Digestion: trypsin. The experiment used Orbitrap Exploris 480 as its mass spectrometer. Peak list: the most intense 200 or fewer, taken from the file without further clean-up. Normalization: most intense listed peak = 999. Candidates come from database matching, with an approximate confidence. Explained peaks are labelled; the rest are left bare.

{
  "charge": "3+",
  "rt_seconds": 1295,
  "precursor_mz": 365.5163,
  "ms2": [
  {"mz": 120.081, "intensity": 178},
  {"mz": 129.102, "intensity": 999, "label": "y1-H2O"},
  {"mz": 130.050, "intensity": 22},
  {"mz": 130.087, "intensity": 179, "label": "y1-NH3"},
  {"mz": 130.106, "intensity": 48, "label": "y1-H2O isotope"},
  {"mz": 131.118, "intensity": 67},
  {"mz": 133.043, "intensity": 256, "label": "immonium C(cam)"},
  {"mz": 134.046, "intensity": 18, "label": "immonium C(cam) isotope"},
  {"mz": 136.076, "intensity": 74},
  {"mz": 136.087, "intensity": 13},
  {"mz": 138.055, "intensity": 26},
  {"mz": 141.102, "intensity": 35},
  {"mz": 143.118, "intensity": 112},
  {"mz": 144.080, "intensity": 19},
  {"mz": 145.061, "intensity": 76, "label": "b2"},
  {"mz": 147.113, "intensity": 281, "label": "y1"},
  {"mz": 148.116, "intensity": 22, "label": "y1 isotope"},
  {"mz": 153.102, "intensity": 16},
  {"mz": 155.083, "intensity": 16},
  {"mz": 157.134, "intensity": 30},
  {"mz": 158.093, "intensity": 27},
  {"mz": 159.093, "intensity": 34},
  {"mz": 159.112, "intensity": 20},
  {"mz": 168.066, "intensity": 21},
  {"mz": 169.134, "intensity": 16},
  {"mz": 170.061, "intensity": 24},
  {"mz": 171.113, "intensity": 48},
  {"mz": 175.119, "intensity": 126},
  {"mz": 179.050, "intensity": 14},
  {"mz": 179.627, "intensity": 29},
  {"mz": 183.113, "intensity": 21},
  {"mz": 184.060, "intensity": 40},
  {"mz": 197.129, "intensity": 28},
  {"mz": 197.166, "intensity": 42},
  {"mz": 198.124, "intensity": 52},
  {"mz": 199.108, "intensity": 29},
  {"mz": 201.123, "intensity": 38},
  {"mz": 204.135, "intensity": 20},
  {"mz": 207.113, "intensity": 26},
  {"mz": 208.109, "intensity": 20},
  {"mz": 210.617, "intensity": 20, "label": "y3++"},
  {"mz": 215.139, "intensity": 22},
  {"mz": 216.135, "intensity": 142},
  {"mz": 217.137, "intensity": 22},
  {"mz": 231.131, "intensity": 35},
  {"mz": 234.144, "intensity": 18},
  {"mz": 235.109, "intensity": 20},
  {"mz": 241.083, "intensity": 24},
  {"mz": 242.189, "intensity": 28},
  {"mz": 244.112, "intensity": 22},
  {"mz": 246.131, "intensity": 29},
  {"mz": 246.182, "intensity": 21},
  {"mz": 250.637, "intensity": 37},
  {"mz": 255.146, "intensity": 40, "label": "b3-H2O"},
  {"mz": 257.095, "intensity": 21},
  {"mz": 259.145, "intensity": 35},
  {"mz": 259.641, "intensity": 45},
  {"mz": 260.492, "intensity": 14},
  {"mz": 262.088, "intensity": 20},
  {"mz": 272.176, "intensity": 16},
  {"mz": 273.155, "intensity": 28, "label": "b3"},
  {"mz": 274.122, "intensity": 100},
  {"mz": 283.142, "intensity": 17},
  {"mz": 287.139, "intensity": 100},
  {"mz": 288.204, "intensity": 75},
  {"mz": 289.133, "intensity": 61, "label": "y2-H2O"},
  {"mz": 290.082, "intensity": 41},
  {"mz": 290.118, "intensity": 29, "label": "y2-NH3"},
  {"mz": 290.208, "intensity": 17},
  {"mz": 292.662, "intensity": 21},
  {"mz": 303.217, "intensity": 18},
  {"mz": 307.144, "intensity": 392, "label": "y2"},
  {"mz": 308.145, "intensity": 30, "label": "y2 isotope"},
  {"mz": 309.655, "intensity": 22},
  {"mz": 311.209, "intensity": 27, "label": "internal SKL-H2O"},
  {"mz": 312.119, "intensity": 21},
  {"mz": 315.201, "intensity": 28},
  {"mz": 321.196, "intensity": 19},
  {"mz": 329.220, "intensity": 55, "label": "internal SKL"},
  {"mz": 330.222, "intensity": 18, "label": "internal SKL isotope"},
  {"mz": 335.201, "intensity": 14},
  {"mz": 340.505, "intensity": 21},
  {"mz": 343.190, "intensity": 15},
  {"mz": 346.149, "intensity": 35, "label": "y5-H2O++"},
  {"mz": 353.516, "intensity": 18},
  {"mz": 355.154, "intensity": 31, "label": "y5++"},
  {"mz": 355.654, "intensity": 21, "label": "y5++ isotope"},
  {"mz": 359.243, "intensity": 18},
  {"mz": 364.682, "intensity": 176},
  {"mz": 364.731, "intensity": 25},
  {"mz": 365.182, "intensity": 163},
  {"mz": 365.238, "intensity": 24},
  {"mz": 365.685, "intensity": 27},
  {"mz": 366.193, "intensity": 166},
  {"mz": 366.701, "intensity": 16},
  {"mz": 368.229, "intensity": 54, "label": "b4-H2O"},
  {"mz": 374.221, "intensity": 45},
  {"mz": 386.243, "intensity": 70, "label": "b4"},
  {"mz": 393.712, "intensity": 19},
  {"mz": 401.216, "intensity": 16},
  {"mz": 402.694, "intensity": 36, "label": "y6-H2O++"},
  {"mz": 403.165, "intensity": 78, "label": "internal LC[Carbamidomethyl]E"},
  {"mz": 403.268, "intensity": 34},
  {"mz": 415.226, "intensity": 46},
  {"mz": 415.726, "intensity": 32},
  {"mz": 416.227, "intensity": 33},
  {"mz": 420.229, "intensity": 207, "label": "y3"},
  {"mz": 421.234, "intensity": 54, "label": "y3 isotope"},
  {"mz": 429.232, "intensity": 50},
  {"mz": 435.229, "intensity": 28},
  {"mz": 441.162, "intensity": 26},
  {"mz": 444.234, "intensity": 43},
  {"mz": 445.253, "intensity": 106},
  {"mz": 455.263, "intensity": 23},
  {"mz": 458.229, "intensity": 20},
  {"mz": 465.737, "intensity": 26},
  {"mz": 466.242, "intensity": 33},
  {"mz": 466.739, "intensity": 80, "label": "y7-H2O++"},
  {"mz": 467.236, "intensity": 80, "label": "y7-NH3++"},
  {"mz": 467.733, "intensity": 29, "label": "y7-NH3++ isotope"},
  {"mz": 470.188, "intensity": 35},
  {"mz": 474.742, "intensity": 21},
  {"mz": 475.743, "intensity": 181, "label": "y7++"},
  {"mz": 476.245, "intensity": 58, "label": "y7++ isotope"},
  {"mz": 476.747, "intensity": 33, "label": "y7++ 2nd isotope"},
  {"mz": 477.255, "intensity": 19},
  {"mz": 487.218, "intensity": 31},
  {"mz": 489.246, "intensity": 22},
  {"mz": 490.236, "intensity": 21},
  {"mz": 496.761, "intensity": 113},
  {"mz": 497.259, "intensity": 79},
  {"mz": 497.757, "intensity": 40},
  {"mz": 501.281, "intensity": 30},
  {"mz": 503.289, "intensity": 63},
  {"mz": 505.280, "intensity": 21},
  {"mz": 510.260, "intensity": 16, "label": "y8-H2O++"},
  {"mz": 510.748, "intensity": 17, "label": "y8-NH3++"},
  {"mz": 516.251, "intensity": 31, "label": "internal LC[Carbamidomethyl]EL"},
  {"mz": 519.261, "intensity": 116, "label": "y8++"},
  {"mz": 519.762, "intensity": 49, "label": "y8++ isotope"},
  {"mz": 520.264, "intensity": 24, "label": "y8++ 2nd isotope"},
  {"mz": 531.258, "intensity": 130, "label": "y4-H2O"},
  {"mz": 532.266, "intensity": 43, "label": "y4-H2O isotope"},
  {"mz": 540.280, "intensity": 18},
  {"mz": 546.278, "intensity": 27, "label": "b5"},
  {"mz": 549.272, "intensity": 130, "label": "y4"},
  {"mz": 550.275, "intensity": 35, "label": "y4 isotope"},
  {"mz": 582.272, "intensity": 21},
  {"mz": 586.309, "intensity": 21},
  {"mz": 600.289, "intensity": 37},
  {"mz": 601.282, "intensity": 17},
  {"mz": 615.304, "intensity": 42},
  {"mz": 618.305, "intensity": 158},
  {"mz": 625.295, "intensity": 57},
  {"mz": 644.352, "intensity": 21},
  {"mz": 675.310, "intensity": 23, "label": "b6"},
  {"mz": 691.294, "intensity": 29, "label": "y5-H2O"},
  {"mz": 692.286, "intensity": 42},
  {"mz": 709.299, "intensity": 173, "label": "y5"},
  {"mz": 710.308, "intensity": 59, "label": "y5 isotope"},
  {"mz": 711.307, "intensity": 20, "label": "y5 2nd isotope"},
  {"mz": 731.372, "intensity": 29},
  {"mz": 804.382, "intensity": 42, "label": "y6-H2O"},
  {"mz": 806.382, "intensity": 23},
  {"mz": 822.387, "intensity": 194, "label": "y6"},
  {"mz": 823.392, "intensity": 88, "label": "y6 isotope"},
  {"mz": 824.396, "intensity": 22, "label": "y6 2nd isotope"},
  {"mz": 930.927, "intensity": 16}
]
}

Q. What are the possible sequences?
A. GSKLC[Carbamidomethyl]ELC[Carbamidomethyl]K - 0.99

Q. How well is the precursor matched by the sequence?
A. The calculated m/z comes out at 365.5159, for an error of +1.0 ppm.